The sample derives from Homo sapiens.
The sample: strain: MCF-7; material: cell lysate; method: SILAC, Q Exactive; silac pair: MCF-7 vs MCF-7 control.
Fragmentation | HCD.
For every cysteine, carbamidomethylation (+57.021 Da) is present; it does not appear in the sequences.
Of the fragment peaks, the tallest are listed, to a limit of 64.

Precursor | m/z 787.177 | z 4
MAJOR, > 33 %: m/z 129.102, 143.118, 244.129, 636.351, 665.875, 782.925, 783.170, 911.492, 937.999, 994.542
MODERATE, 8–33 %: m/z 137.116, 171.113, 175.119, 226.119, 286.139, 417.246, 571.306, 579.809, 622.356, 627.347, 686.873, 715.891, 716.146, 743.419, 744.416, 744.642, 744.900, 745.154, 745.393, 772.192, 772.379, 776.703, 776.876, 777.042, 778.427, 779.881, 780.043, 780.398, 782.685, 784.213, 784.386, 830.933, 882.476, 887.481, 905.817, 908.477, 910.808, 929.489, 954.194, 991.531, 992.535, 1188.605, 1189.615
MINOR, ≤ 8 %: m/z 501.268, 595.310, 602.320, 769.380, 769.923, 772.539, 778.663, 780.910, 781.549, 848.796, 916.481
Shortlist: {"AVDKSTGKENKITITNDKGRLSKEDIER": "near certain"}
Molecular formula: C131H229N41O48; Organism: Homo sapiens; Precursor neutral mass: 3144.679 Da
Peak labels: 143.118 (a2); 171.113 (b2); 175.119 (y1); 244.129 (int. DK); 286.139 (b3); 417.246 (y3); 501.268 (b5); 579.809 (b11^2); 602.320 (b6); 627.347 (b12-18^2); 636.351 (b12^2); 665.875 (y11^2); 686.873 (b13^2); 715.891 (y25^4); 716.146 (y25^4+i); 743.419 (b14^2); 772.379 (y6-17); 782.925 (precursor-17^4); 783.170 (precursor-17^4+i); 830.933 (y14^2); 848.796 (y22^3); 882.476 (y23^3); 887.481 (y15^2); 908.477 (b17^2); 911.492 (y24^3); 916.481 (b9); 929.489 (y16-17^2); 937.999 (y16^2); 954.194 (y25^3); 992.535 (y26^3); 994.542 (y17^2)